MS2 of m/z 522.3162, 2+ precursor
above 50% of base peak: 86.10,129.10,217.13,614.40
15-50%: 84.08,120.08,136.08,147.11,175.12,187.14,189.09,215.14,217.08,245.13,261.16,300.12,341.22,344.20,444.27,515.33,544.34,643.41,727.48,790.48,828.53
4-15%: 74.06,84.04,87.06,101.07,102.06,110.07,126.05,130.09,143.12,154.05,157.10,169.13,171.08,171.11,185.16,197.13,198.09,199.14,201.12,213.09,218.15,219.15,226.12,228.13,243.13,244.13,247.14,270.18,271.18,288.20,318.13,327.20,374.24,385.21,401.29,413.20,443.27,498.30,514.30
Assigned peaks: 84.08 is Imm-K-NH3, 86.10 is Imm-L/I, 87.06 is Imm-N, 120.08 is Imm-F, 129.10 is a2, 130.09 is y1-NH3, 147.11 is y1, 157.10 is b2, 244.13 is y2-NH3, 261.16 is y2, 270.18 is internal-VVA, 344.20 is internal-VPF, 374.24 is y3, 443.27 is internal-VPFV, 444.27 is y8 2+, 514.30 is internal-PFVVA, 544.34 is y5, 643.41 is y6, 790.48 is y7
Call: GVPFVVALNK
Estimated probability: 99%
PTMs: none | Monoisotopic mass: 1042.6175 Da | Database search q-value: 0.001 | Species: Phaeodactylum tricornutum | Neutral mass: 1042.618 Da
Likely co-fragmented peptide: SETLVNLLR (2+), giving 175.12 is y1, 217.08 is b2, 288.20 is y2, 318.13 is b3, 401.29 is y3, 515.33 is y4, 614.40 is y5, 727.48 is y6, 828.53 is y7

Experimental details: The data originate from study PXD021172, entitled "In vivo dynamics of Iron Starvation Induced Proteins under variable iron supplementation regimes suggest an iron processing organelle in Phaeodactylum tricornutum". The sample was sourced from Phaeodactylum tricornutum. The enzyme used for digestion was trypsin. The instrument in this experiment was Q Exactive Plus.